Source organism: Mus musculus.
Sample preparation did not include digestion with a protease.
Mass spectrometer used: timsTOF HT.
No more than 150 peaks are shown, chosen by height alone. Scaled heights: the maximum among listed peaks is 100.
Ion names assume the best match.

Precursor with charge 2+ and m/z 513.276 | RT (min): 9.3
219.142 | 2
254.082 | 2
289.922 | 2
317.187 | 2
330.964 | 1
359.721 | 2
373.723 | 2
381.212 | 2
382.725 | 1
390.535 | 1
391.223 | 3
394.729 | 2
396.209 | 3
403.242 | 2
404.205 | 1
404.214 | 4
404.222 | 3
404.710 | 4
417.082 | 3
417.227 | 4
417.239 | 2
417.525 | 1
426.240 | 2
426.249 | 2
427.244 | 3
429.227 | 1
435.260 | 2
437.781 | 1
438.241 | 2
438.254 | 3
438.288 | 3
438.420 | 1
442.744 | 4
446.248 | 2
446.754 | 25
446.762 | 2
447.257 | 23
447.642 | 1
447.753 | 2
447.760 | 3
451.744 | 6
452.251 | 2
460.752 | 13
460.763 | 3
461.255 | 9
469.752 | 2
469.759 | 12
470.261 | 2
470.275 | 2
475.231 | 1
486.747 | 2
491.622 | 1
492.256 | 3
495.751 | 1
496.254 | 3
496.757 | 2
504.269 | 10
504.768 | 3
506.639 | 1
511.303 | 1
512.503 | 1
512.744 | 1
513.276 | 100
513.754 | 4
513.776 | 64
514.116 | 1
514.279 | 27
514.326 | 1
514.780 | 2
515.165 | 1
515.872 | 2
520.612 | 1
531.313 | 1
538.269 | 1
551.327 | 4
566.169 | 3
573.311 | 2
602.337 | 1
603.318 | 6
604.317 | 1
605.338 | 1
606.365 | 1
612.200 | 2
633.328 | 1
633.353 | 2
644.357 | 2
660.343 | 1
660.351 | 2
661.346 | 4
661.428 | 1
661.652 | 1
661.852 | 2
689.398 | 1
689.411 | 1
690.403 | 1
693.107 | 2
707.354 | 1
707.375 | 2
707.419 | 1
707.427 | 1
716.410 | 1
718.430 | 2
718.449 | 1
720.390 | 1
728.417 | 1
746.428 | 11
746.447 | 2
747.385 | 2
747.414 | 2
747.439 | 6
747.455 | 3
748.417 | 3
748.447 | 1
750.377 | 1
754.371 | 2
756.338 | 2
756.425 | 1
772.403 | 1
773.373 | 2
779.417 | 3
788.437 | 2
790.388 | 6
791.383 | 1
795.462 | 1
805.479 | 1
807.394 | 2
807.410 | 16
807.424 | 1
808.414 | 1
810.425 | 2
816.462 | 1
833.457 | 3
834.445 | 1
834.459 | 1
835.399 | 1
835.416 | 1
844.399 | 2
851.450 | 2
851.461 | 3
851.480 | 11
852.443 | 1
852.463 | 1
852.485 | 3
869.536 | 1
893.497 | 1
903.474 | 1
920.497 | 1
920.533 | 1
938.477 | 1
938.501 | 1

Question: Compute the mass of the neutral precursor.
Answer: The value is 1024.537 Da, the product of (m/z − 1.00728) and 2.

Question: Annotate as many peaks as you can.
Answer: 513.276 (prec^2), 513.776 (prec^2 isotope), 514.279 (prec^2 2nd isotope), 807.410 (b8), 460.752 (b9^2), 469.759 (y9^2), 851.480 (y8), 504.269 (prec-H2O^2), 461.255 (b9^2 isotope), 603.318 (b6), 790.388 (b8-NH3), 451.744 (b9-H2O^2), 551.327 (y5), 833.457 (y8-H2O), 504.768 (prec-H2O^2 isotope), 852.485 (y8 isotope), 779.417 (a8), 470.261 (y9^2 isotope), 514.780 (prec^2 3rd isotope), 426.240 (y8^2), 417.239 (y8-H2O^2), 689.398 (y6-H2O), 404.205 (b8^2), 920.497 (b9), 475.231 (b5), 938.501 (y9), 604.317 (b6 isotope), 707.419 (y6), 808.414 (b8 isotope), 660.343 (b7), 834.445 (y8-NH3), 903.474 (b9-NH3), 690.403 (y6-H2O isotope), 834.459 (y8-H2O isotope)

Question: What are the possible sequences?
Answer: SSGSRKGFLS
Confidence: 99%
Competing matches: n/a